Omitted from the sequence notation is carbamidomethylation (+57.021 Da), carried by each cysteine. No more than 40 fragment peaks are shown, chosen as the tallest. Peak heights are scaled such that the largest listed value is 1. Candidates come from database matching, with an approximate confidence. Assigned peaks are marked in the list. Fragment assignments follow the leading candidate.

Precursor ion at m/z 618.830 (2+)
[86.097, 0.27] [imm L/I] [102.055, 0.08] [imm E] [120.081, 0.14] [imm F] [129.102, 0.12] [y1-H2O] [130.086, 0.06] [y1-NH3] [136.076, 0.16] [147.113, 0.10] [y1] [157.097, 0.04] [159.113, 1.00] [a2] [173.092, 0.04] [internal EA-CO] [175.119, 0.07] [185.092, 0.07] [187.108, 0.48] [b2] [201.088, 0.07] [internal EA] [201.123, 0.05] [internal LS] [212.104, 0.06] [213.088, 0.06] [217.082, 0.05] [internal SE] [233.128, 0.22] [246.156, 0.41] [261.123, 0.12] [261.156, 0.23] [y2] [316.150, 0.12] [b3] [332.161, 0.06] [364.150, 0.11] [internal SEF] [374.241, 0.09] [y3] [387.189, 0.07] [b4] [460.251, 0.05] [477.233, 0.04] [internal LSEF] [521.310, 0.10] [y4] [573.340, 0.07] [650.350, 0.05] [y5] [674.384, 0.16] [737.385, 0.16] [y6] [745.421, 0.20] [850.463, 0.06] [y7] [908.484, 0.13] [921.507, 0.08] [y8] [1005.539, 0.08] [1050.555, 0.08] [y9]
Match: SVEALSEFINK 99%
Modifications: none | Backbone bonds with an ion: 9 of 10 | From protein: Thioredoxin domain-containing protein (erp-44.1, Q304D5) | Stretches of unproven order: S1-V2

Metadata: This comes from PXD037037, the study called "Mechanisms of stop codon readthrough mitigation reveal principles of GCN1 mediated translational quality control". Species listed for the study: Caenorhabditis elegans and Homo sapiens. Proteolysis: trypsin. Fragmentation by HCD; spectra measured on Q Exactive HF.